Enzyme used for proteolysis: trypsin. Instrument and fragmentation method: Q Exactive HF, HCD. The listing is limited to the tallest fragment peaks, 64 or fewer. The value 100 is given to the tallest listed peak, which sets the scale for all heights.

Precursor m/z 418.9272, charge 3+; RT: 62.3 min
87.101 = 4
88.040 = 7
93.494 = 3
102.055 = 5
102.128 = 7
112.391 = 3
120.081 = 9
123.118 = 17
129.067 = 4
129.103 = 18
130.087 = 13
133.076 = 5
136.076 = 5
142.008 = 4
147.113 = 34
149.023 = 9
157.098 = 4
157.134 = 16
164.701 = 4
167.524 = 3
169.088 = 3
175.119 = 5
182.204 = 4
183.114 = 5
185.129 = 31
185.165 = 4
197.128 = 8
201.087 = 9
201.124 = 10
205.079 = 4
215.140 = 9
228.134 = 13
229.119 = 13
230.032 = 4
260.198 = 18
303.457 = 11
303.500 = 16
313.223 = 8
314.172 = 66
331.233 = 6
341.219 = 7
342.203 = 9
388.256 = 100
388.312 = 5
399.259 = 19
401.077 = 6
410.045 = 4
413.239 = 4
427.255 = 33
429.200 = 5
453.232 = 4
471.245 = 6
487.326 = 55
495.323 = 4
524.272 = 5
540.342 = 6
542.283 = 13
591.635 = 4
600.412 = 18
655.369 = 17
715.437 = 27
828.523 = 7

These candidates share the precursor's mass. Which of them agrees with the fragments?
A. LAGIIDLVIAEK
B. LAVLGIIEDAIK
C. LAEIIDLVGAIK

The answer is C, LAEIIDLVGAIK.

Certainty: 0.99
Peak labels:
88.040  immonium D
102.055  immonium E
129.067  int GA
129.103  y1-H2O
130.087  y1-NH3
147.113  y1
157.098  int VG
157.134  a2
185.129  b2
201.087  int AE
201.124  int ID-CO
228.134  int VGA
229.119  int ID
260.198  y2
313.223  y3-H2O
314.172  b3
331.233  y3
341.219  int LVGA
342.203  int IID
388.256  y4
399.259  a4
427.255  b4
471.245  int EIID
487.326  y5
540.342  b5
600.412  y6
655.369  b6
715.437  y7
828.523  y8